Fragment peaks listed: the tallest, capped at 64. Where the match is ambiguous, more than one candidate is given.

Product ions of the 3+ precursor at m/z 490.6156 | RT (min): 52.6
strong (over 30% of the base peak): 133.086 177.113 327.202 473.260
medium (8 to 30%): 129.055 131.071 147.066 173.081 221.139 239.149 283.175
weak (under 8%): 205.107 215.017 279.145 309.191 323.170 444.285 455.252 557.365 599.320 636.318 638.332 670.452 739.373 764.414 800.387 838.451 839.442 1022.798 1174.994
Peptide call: AERIENSLLPSLK (very likely, 90%)
Modified residues: none
Elemental formula: C64H112N18O21
Precursor mass error: +0.0 ppm
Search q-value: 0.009
Organism: Plasmodium falciparum
Measured neutral mass: 1468.825 Da
Order taken from the database: A1-E5, N6-S7, P10-K13
Assignments: 444.285 -> y4, 557.365 -> y5, 670.452 -> y6, 599.320 -> b5, 800.387 -> b7

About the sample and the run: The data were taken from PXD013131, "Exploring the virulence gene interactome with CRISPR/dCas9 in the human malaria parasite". The specimen is from Plasmodium falciparum 3D7. Sample conditions: strain: 3D7. Proteolytic enzyme: trypsin. Peptides were fragmented with HCD and the spectra were recorded on Q Exactive HF-X.